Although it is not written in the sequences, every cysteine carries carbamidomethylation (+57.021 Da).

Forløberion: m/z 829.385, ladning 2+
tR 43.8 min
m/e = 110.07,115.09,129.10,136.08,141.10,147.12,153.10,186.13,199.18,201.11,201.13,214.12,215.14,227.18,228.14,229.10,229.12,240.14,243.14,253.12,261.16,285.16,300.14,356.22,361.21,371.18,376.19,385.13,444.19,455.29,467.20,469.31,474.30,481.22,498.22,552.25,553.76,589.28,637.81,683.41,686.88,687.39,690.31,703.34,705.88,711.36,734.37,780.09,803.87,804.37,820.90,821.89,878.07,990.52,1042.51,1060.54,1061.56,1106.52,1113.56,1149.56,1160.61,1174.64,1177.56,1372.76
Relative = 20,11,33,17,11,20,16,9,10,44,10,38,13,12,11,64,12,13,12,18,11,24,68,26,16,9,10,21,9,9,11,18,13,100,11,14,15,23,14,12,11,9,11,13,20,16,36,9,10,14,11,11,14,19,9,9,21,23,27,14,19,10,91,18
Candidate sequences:
#1 ANSGHPGLPM[+15.9949]GAAPMAY	60%
Peak annotations:
imm. H: 110.07
imm. Y: 136.08
int(AAP): 240.14
y2: 253.12
int(APM): 300.14
int(AAPM): 371.18
int(PM[+15.9949]GAA): 444.19
b5: 467.20
y4: 481.22
b12++: 553.76
b13++: 589.28
b14++: 637.81
b15++: 703.34
b8: 734.37
b12-CH4SO: 1042.51
b12: 1106.52
b13-CH4SO: 1113.56
a13: 1149.56
b13: 1177.56

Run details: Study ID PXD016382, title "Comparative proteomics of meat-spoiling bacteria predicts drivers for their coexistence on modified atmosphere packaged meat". Recorded for this sample: material: bacterial cells; medium: meat simulation medium; time: exponential growth phase. Enzyme used for proteolysis: trypsin. The spectra come from Q Exactive HF-X, and fragmentation was by HCD.